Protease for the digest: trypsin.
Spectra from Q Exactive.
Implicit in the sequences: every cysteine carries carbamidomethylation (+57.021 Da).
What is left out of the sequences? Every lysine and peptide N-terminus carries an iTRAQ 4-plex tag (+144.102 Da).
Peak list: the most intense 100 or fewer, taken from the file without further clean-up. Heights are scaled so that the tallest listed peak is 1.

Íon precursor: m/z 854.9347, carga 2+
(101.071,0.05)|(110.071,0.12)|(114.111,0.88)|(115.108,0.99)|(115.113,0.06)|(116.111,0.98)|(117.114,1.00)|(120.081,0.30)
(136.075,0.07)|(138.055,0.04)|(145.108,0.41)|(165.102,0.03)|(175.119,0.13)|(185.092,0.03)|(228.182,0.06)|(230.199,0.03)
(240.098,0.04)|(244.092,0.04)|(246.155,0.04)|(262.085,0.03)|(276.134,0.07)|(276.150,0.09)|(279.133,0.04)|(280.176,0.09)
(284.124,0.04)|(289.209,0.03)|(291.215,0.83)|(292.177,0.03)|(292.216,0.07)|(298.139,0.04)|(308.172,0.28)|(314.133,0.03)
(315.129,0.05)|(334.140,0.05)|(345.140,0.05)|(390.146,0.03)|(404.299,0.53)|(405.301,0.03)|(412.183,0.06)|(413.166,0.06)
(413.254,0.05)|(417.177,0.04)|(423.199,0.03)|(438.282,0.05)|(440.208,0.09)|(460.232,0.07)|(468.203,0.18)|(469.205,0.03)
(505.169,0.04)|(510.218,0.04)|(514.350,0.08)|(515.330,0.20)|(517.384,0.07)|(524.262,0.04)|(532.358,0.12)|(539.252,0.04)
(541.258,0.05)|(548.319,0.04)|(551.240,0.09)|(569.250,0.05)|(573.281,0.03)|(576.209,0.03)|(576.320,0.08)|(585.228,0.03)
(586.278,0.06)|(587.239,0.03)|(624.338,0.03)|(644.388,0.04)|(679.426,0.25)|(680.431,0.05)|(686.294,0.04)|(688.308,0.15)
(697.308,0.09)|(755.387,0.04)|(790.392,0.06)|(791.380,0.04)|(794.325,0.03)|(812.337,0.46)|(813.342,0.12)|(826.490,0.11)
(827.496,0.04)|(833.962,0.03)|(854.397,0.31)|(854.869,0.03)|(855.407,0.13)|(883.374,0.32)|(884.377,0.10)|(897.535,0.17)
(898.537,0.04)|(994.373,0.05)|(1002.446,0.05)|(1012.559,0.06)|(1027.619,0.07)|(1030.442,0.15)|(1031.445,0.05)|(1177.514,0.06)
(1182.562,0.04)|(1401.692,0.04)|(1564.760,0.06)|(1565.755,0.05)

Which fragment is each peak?
291.215: y1 +K, 404.299: y2 +I, 532.358: y3 +Q, 679.426: y4 +F, 826.490: y5 +F, 897.535: y6 +A, 1012.559: y7 +D, 1401.692: y10 +CTQ, 308.172: b1 +Y, 468.203: b2 +C, 569.250: b3 +T, 697.308: b4 +Q, 812.337: b5 +D, 883.374: b6 +A, 1030.442: b7 +F, 1177.514: b8 +F, 514.350: y3-H2O, 515.330: y3-NH3, 551.240: b3-H2O, 794.325: b5-H2O, 280.176: a1, 440.208: a2, 541.258: a3, 1002.446: a7, 244.092: int. QD, 262.085: int. CT, 276.134: int. FQ, 315.129: int. QDA, 334.140: int. DAF, 345.140: int. TQD, 390.146: int. CTQ, 505.169: int. CTQD, 101.071: Q immonium, 120.081: F immonium, 136.075: Y immonium, 145.108: whole tag, 114.111: reporter, 115.108: reporter, 115.113: reporter, 116.111: reporter, 117.114: reporter, 292.216: y1 isotope, 405.301: y2 isotope, 469.205: b2 isotope, 680.431: y4 isotope, 813.342: b5 isotope, 827.496: y5 isotope, 884.377: b6 isotope, 898.537: y6 isotope, 1031.445: b7 isotope

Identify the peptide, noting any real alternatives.
YCTQDAFFQIK (secure, 99%)

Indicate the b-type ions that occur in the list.
b1, b2, b3, b4, b5, b6, b7 and b8.